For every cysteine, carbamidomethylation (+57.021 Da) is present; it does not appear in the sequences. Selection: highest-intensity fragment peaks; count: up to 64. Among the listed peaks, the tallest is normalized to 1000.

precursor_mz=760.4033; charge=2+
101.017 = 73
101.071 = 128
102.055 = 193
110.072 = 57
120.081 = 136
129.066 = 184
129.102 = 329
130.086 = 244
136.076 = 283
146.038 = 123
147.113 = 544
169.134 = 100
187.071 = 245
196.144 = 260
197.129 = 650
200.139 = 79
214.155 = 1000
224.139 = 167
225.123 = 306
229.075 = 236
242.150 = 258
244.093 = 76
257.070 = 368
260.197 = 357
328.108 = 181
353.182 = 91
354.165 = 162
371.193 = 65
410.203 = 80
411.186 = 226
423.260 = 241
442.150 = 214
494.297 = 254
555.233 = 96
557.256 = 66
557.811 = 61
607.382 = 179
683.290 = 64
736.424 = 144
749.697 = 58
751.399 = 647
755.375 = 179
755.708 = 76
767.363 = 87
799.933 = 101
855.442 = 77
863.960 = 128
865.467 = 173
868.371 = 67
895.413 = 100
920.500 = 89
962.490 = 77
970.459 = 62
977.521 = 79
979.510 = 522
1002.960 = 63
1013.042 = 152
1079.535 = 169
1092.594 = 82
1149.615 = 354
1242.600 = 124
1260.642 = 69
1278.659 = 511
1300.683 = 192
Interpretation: QIEGLNEELAYLK (99%)
Mods: none | Mass error: -0.6 ppm | Share of listed intensity explained: 66% | Cleavages seen: 11 of 12 | Protein's organism: Homo sapiens
Fragment assignments: 101.071 [a1] | 102.055 [E immonium] | 129.102 [y1-18] | 130.086 [y1-17] | 136.076 [Y immonium] | 147.113 [y1] | 187.071 [internal EG] | 214.155 [a2] | 224.139 [b2-18] | 225.123 [b2-17] | 242.150 [b2] | 244.093 [internal NE] | 260.197 [y2] | 353.182 [b3-18] | 354.165 [b3-17] | 371.193 [b3] | 410.203 [b4-18] | 411.186 [b4-17] | 423.260 [y3] | 494.297 [y4] | 607.382 [y5] | 736.424 [y6] | 751.399 [precursor-18^2] | 767.363 [b7-17] | 865.467 [y7] | 895.413 [b8-18] | 962.490 [y8-17] | 979.510 [y8] | 1079.535 [b10-18] | 1092.594 [y9] | 1149.615 [y10] | 1242.600 [b11-18] | 1260.642 [y11-18] | 1278.659 [y11]

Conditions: Species sampled: Homo sapiens. Conditions of this sample: material: saliva; clinical group: healthy; fraction: 6. The experiment used HCD for fragmentation.